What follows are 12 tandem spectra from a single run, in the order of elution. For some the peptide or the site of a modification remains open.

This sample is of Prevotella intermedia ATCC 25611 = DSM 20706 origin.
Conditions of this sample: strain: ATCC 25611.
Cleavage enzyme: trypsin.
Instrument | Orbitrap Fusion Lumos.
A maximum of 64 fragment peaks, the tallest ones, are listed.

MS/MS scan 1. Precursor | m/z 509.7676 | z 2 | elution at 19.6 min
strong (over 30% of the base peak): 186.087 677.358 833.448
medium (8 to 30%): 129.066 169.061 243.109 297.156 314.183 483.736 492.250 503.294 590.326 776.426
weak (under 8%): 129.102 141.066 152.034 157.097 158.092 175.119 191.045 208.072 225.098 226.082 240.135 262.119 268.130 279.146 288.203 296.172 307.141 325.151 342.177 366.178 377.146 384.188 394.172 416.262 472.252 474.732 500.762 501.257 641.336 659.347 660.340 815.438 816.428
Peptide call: GQGVSSSQIR
Confidence: 99%
Elemental formula: C40H71N15O16
Order not fixed by the main ion series: G1-Q2
Assigned peaks: 129.102 GV-CO internal, 157.097 GV internal, 158.092 a2+, 169.061 b2-NH3+, 175.119 y1+, 186.087 b2+, 225.098 b3-H2O+, 226.082 b3-NH3+, 243.109 b3+, 288.203 y2+, 314.183 a4+, 325.151 b4-NH3+, 342.177 b4+, 416.262 y3+, 472.252 y9-H2O++, 500.762 parent-H2O++, 501.257 parent-NH3++, 503.294 y4+, 590.326 y5+, 659.347 y6-H2O+, 677.358 y6+, 776.426 y7+, 815.438 y8-H2O+, 816.428 y8-NH3+, 833.448 y8+

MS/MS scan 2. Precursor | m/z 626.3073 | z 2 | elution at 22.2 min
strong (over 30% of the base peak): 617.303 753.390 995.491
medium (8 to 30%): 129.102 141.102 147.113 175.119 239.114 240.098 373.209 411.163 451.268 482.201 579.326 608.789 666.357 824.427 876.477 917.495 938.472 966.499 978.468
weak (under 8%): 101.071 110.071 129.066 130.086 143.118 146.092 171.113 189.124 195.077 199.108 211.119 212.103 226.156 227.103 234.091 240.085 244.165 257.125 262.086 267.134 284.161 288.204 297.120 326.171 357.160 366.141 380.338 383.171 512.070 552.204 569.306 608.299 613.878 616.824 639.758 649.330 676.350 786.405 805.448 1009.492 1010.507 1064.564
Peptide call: QQGNASSQYLR
Confidence: 99%
Elemental formula: C51H82N18O19
Order not fixed by the main ion series: none
Assigned peaks: 101.071 a1+, 175.119 y1+, 239.114 b2-H2O+, 240.098 b2-NH3+, 257.125 b2+, 288.204 y2+, 297.120 b3-NH3+, 411.163 b4-NH3+, 451.268 y3+, 482.201 b5-NH3+, 579.326 y4+, 617.303 parent-H2O++, 649.330 y5-NH3+, 666.357 y5+, 753.390 y6+, 824.427 y7+, 938.472 y8+, 978.468 y9-NH3+, 995.491 y9+

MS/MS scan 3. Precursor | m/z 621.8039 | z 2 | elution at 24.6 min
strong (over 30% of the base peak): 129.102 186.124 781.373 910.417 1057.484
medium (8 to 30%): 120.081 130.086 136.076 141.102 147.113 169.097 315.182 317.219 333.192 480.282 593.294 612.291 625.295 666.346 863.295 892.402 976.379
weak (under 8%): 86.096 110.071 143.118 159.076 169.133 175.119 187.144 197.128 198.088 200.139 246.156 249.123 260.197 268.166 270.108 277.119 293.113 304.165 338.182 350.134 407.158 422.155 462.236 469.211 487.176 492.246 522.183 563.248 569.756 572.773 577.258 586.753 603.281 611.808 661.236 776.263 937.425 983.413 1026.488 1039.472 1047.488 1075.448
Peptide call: NLSFDAM[+15.9949]TSLK
Confidence: 85%
Competing matches: other (confidence 15%)
Elemental formula: C53H87N13O19S
Order not fixed by the main ion series: N1-F4, A6-S9
Assigned peaks: 86.096 imm. L/I, 120.081 imm. F, 129.102 y1-H2O+, 130.086 y1-NH3+, 147.113 y1+, 200.139 a2+, 260.197 y2+, 350.134 SFD internal, 407.158 AM[+15.9949]TS internal, 462.236 b4+, 577.258 b5+, 666.346 y6+, 781.373 y7+, 910.417 y8-H2O+, 983.413 b9+

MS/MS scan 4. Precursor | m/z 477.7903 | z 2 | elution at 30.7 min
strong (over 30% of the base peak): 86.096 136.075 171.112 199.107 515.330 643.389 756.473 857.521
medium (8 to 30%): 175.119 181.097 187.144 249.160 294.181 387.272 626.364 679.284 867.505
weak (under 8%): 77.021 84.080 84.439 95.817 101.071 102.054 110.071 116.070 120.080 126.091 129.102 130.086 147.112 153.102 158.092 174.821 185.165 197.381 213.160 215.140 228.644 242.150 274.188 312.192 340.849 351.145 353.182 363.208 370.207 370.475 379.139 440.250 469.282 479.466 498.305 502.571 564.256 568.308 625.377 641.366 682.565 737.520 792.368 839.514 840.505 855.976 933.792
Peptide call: ITPQQVIR
Confidence: 75%
Competing matches: other (confidence 25%)
Assigned peaks: 86.096 imm. L/I, 101.071 imm. Q, 158.092 y1-NH3+, 175.119 y1+, 187.144 a2+, 215.140 b2+, 294.181 b3-H2O+, 312.192 b3+, 387.272 y3+, 440.250 b4+, 469.282 parent-NH3++, 498.305 y4-NH3+, 515.330 y4+, 568.308 b5+, 626.364 y5-NH3+, 643.389 y5+

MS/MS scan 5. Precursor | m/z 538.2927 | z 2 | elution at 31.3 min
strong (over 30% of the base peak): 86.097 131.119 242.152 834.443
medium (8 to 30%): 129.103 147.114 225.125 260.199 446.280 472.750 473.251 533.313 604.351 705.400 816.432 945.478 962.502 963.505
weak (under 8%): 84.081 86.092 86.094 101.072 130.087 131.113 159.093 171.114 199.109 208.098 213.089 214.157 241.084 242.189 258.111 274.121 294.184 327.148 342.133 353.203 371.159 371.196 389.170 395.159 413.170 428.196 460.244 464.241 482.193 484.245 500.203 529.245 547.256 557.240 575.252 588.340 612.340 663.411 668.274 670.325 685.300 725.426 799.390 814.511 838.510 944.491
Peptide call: IQETASWLK
Confidence: 99%
Elemental formula: C49H78N12O15
Order not fixed by the main ion series: none
Assigned peaks: 84.081 imm. K-NH3, 86.097 imm. L/I, 101.072 imm. Q, 129.103 y1-H2O+, 130.087 y1-NH3+, 147.114 y1+, 159.093 imm. W, 214.157 a2+, 225.125 b2-NH3+, 242.152 b2+, 242.189 y2-H2O+, 258.111 QE internal, 260.199 y2+, 274.121 SW internal, 353.203 y6++, 371.196 b3+, 389.170 ETAS internal, 446.280 y3+, 472.750 y8-H2O++, 473.251 y8-H2O++ M+1, 533.313 y4+, 604.351 y5+, 705.400 y6+, 816.432 y7-H2O+, 834.443 y7+, 944.491 y8-H2O+, 945.478 y8-NH3+, 962.502 y8+, 963.505 y8+ M+1

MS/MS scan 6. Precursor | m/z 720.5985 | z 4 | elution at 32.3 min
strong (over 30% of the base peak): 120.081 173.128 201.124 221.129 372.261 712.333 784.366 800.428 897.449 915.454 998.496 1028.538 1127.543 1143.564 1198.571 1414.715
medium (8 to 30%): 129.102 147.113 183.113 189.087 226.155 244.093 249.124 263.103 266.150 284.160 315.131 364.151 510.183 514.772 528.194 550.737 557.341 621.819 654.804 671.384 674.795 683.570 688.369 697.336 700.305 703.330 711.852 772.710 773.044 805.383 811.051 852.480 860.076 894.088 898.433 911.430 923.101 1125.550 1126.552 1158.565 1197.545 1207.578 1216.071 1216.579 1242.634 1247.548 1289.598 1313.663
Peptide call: ISTFDSGSTHAM[+15.9949]TLTAVDLDENGQPKK
Confidence: 99%
Elemental formula: C121H195N33O46S
Order not fixed by the main ion series: I1-S2, S6-L14, G23-Q24, P25-K26
Assigned peaks: 120.081 imm. F, 129.102 y1-H2O+, 147.113 y1+, 173.128 a2+, 183.113 b2-H2O+, 189.087 ST internal, 201.124 b2+, 221.129 TF-CO internal, 226.155 PK internal, 244.093 EN internal, 249.124 TF internal, 263.103 FD internal, 284.160 b3-H2O+, 364.151 TFD internal, 372.261 y3+, 514.772 y9++, 557.341 y5+, 621.819 y11++, 671.384 y6+, 772.710 y22+++, 773.044 y22+++ M+1, 800.428 y7+, 811.051 y23+++, 860.076 y24+++, 897.449 y8-H2O+, 898.433 y8-NH3+, 915.454 y8+, 1028.538 y9+, 1125.550 y10-H2O+, 1143.564 y10+, 1158.565 y22++, 1216.071 y23++, 1216.579 y23++ M+1, 1242.634 y11+, 1289.598 y24++, 1313.663 y12+, 1414.715 y13+

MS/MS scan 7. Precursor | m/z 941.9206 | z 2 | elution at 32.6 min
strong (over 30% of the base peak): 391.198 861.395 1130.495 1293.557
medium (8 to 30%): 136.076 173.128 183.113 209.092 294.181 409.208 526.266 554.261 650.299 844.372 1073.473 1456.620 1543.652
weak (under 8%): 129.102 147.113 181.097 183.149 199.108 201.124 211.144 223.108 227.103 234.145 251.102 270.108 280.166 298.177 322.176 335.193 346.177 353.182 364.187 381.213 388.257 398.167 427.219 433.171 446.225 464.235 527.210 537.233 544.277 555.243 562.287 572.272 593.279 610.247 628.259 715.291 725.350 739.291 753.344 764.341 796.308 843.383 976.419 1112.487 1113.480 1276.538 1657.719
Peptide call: EPLSYYGPDPNGEETSK
Confidence: 99%
Elemental formula: C82H119N19O32
Order not fixed by the main ion series: E1-P2
Assigned peaks: 129.102 y1-H2O+, 136.076 imm. Y, 147.113 y1+, 173.128 LS-CO internal, 183.113 LS-H2O internal, 183.149 PL-CO internal, 199.108 a2+, 201.124 LS internal, 209.092 b2-H2O+, 211.144 PL internal, 223.108 SY-CO internal, 227.103 b2+, 234.145 y2+, 251.102 SY internal, 270.108 GPD internal, 280.166 PLS-H2O internal, 298.177 PLS internal, 322.176 b3-H2O+, 335.193 y3+, 346.177 LSY-H2O internal, 364.187 LSY internal, 398.167 PNGE internal, 409.208 b4-H2O+, 427.219 b4+, 433.171 YGPD internal, 446.225 y4-H2O+, 464.235 y4+, 527.210 PNGEE internal, 572.272 b5-H2O+, 593.279 y5+, 610.247 PDPNGE internal, 628.259 PNGEET internal, 650.299 y6+, 725.350 a6+, 753.344 b6+, 764.341 y7+, 843.383 y8-H2O+, 844.372 y8-NH3+, 861.395 y8+, 976.419 y9+, 1073.473 y10+, 1112.487 y11-H2O+, 1130.495 y11+, 1276.538 y12-NH3+, 1293.557 y12+, 1456.620 y13+, 1543.652 y14+

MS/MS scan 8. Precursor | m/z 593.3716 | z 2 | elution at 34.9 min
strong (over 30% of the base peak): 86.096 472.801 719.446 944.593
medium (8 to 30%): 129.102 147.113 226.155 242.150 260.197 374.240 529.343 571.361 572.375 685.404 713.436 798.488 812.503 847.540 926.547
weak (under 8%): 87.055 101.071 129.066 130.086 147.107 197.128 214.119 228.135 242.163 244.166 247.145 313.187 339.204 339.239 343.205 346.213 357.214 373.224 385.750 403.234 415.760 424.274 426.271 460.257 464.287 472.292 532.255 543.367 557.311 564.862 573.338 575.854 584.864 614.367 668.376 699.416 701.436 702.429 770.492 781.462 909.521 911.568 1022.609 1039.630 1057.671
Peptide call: GALPKFVVNIK
Confidence: 99%
Elemental formula: C57H96N14O13
Order not fixed by the main ion series: none
Assigned peaks: 86.096 imm. L/I, 87.055 imm. N, 101.071 a2+, 129.066 b2+, 129.102 y1-H2O+, 130.086 y1-NH3+, 147.113 y1+, 214.119 VN internal, 226.155 PK internal, 228.135 NI internal, 242.150 b3+, 247.145 FV internal, 260.197 y2+, 313.187 VVN internal, 339.204 b4+, 339.239 LPK internal, 346.213 FVV internal, 373.224 PKF internal, 374.240 y3+, 415.760 y7-NH3++, 424.274 y7++, 426.271 VVNI internal, 460.257 FVVN internal, 464.287 y8-NH3++, 472.292 PKFV internal, 472.801 y8++, 529.343 y9++, 564.862 y10++, 571.361 PKFVV internal, 572.375 y5+, 584.864 parent-NH3++, 614.367 b6+, 685.404 PKFVVN internal, 713.436 b7+, 719.446 y6+, 812.503 b8+, 847.540 y7+, 909.521 b9-NH3+, 926.547 b9+, 944.593 y8+, 1022.609 b10-NH3+, 1039.630 b10+, 1057.671 y9+

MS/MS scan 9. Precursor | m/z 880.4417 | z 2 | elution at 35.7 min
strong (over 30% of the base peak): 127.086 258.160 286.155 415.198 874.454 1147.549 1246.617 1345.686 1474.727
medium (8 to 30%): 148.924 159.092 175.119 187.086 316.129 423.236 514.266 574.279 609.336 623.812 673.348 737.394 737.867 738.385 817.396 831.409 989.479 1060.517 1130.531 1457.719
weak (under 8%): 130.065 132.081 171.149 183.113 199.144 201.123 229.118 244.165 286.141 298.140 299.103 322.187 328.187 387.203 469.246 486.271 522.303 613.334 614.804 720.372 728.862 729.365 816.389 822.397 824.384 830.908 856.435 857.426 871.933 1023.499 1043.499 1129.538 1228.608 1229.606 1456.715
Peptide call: VWEVVSADHQSVTFR
Confidence: 99%
Elemental formula: C79H118N22O24
Order not fixed by the main ion series: none
Assigned peaks: 159.092 imm. W, 171.149 VV-CO internal, 175.119 y1+, 183.113 VT-H2O internal, 199.144 VV internal, 201.123 VT internal, 229.118 EV internal, 258.160 a2+, 286.155 b2+, 316.129 WE internal, 322.187 y2+, 328.187 EVV internal, 387.203 a3+, 415.198 b3+, 423.236 y3+, 486.271 a4+, 514.266 b4+, 522.303 y4+, 574.279 y10++, 609.336 y5+, 613.334 b5+, 614.804 y11-H2O++, 623.812 y11++, 673.348 y12++, 720.372 y6-NH3+, 728.862 y13-H2O++, 729.365 y13-H2O++ M+1, 737.394 y6+, 737.867 y13++, 822.397 y14-NH3++, 830.908 y14++, 856.435 y7-H2O+, 857.426 y7-NH3+, 871.933 parent-NH3++, 874.454 y7+, 989.479 y8+, 1023.499 b9+, 1043.499 y9-NH3+, 1060.517 y9+, 1129.538 y10-H2O+, 1130.531 y10-NH3+, 1147.549 y10+, 1228.608 y11-H2O+, 1229.606 y11-H2O+ M+1, 1246.617 y11+, 1345.686 y12+, 1456.715 y13-H2O+, 1457.719 y13-H2O+ M+1, 1474.727 y13+

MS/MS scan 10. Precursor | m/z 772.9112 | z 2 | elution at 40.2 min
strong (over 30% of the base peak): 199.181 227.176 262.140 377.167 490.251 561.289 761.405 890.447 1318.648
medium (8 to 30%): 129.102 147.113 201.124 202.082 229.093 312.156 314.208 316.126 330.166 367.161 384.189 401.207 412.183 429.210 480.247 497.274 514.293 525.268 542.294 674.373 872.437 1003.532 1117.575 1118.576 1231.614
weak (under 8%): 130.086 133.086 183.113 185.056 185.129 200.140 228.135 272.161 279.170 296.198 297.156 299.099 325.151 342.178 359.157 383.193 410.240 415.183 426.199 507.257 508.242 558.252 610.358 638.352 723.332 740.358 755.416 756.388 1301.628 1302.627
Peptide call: LLSNNIESIAIDDK
Confidence: 99%
Elemental formula: C66H113N17O25
Order not fixed by the main ion series: none
Assigned peaks: 129.102 y1-H2O+, 130.086 y1-NH3+, 147.113 y1+, 183.113 LS-H2O internal, 185.129 IA internal, 199.181 a2+, 200.140 NI-CO internal, 201.124 LS internal, 202.082 SN internal, 227.176 b2+, 228.135 NI internal, 229.093 NN internal, 262.140 y2+, 272.161 SIA internal, 296.198 b3-H2O+, 312.156 IES-H2O internal, 314.208 b3+, 316.126 SNN internal, 330.166 IES internal, 342.178 NNI internal, 359.157 y3-H2O+, 377.167 y3+, 410.240 b4-H2O+, 415.183 AIDD internal, 429.210 LSNN internal, 490.251 y4+, 525.268 b5-NH3+, 542.294 b5+, 561.289 y5+, 638.352 b6-NH3+, 674.373 y6+, 761.405 y7+, 872.437 y8-H2O+, 890.447 y8+, 1003.532 y9+, 1117.575 y10+, 1118.576 y10+ M+1, 1231.614 y11+, 1301.628 y12-NH3+, 1302.627 y12-NH3+ M+1, 1318.648 y12+

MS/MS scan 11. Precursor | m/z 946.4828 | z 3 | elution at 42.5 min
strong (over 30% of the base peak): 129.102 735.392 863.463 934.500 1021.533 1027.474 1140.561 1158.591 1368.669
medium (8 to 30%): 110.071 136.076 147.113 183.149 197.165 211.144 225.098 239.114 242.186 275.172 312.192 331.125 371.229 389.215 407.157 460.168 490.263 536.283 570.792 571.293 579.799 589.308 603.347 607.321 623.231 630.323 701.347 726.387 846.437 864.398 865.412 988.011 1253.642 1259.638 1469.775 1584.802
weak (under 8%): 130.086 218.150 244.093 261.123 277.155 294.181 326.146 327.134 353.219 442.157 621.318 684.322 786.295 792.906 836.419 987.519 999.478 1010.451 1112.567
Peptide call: KIESNEYYLIDPLTHSAPYLTNGAK
Confidence: 99%
Elemental formula: C129H197N31O41
Order not fixed by the main ion series: K1-I2, S4-E6, P12-L13, P18-Y19
Assigned peaks: 110.071 imm. H, 129.102 y1-H2O+, 130.086 y1-NH3+, 136.076 imm. Y, 147.113 y1+, 183.149 PL-CO internal, 211.144 PL internal, 218.150 y2+, 225.098 HS internal, 239.114 TH internal, 242.186 b2+, 244.093 NE internal, 261.123 PY internal, 275.172 y3+, 277.155 YL internal, 294.181 PLT-H2O internal, 312.192 PLT internal, 326.146 THS internal, 327.134 YY internal, 331.125 ESN internal, 353.219 b3-H2O+, 371.229 b3+, 389.215 y4+, 407.157 NEY internal, 460.168 ESNE internal, 490.263 y5+, 536.283 PLTHS internal, 579.799 y11++, 603.347 y6+, 607.321 PLTHSA internal, 621.318 y12-H2O++, 630.323 y12++, 684.322 b6-NH3+, 701.347 b6+, 726.387 y14-H2O++, 735.392 y14++, 792.906 y15++, 846.437 y8-NH3+, 863.463 y8+, 934.500 y9+, 987.519 y18++, 999.478 a8+, 1010.451 b8-NH3+, 1021.533 y10+, 1027.474 b8+, 1112.567 a9+, 1140.561 b9+, 1158.591 y11+, 1253.642 b10+, 1259.638 y12+, 1368.669 b11+, 1469.775 y14+, 1584.802 y15+

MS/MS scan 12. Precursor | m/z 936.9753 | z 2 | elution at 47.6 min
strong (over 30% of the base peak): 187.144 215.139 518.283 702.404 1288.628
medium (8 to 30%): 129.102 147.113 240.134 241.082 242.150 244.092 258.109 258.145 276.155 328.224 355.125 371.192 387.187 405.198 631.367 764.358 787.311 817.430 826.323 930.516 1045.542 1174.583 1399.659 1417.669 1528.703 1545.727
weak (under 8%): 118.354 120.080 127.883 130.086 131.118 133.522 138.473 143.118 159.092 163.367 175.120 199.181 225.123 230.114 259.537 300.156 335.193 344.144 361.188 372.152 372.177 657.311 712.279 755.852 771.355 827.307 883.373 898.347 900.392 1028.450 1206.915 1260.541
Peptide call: TLIQENEDLDAILEEK
Confidence: 99%
Elemental formula: C80H133N19O32
Order not fixed by the main ion series: T1-L2
Assigned peaks: 129.102 y1-H2O+, 130.086 y1-NH3+, 147.113 y1+, 187.144 a2+, 215.139 b2+, 230.114 QE-CO internal, 242.150 IQ internal, 244.092 EN internal, 258.109 QE internal, 258.145 y2-H2O+, 276.155 y2+, 300.156 LDA internal, 328.224 b3+, 344.144 DLD internal, 371.192 IQE internal, 372.152 QEN internal, 372.177 LEE internal, 387.187 y3-H2O+, 405.198 y3+, 518.283 y4+, 631.367 y5+, 702.404 y6+, 764.358 y13-H2O++, 817.430 y7+, 930.516 y8+, 1045.542 y9+, 1174.583 y10+, 1288.628 y11+, 1399.659 y12-H2O+, 1417.669 y12+, 1528.703 y13-NH3+, 1545.727 y13+